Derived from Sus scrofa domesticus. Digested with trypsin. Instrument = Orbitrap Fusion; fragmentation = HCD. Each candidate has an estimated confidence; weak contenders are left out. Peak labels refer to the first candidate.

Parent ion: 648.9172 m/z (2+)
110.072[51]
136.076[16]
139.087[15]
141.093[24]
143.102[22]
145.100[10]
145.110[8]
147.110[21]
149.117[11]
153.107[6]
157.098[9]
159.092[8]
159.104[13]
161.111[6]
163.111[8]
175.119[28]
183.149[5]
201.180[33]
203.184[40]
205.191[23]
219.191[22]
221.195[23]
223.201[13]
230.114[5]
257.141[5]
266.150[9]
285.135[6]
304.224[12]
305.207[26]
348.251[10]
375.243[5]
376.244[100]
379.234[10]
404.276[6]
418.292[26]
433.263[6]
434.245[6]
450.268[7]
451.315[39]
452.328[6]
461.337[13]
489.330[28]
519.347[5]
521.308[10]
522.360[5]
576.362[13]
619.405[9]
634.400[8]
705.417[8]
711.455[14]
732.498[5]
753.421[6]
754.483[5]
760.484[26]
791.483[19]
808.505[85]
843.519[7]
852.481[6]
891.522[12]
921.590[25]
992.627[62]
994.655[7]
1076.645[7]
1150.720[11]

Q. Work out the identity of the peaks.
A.
y1+ +R: 175.12
y7+: 711.46
y8+ +P: 808.51
y9+ +L: 921.59
b1+ +(+304.21)-A: 376.24
b2+ +L: 489.33
b5+ +PPA: 754.48
y8-NH3+: 791.48
a1+: 348.25
a2+: 461.34
internal PPA: 266.15
internal LPPA: 379.23
internal PPALAA: 521.31

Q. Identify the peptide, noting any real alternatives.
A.
* (+304.21)-ALPPALAALR (prob. 0.99)

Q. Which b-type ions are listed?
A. b1, b2 and b5.

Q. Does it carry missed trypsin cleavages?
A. No, none.

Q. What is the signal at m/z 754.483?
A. m/z 754.483, ion b5+, the first 5 residues (ALPPA), charge 1+.

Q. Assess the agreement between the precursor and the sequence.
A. The theoretical value, m/z 648.9189, yields a relative error of -2.6 ppm.